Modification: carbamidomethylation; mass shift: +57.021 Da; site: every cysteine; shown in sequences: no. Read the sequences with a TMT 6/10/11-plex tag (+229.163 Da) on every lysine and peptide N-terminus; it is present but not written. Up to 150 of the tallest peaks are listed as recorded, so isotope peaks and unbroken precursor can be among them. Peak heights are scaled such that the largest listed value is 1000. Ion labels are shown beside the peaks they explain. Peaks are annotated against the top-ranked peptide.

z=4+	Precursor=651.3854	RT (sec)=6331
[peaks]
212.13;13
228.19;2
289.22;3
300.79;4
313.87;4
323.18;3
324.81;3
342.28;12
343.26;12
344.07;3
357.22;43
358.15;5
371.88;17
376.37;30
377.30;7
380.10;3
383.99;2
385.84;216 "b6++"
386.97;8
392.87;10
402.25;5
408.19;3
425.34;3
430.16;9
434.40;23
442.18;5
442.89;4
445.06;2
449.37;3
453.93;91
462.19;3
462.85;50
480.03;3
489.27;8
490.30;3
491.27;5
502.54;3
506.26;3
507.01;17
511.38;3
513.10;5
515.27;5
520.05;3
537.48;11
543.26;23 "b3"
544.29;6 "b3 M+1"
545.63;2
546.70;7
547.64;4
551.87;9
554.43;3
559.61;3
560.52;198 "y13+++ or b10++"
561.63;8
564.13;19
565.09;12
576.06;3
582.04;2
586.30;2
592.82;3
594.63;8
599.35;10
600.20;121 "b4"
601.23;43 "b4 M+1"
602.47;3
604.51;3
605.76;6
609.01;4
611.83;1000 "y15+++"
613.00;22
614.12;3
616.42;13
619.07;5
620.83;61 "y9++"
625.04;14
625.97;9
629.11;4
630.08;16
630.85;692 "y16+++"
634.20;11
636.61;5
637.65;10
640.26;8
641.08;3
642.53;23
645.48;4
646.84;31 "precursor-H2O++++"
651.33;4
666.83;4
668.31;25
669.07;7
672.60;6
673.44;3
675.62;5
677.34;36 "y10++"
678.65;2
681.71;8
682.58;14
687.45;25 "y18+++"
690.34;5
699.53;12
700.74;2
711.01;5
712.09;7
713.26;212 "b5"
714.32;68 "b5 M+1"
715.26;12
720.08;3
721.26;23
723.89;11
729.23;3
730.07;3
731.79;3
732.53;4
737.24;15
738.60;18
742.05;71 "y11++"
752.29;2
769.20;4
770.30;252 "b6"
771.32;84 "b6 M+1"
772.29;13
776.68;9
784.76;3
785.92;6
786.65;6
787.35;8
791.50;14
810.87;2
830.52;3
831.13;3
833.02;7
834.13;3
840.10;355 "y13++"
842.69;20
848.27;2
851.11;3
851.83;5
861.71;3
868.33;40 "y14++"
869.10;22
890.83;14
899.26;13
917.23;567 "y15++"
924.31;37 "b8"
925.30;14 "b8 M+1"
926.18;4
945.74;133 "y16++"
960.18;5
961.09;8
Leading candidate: TVLGIGPGPVELIDEVTGHLK
Est. probability: 0.99
Modifications: only the fixed ones
Chemical formula: C113[13C]8H202N26[15N]2O34
Precursor mass error: -0.9 ppm
Intensity explained: 79%
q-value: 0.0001
Protein: Peptidyl-tRNA hydrolase 2, mitochondrial (Ptrh2, Q8R2Y8)
Protein positions: 159-179
Organism: Mus musculus

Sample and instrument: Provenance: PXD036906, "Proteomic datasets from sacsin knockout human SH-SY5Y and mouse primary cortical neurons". The sample was sourced from Mus musculus. Proteins were proteolysed with trypsin. Fragmented using CID. The fragment scans are low resolution (about ±0.5 m/z).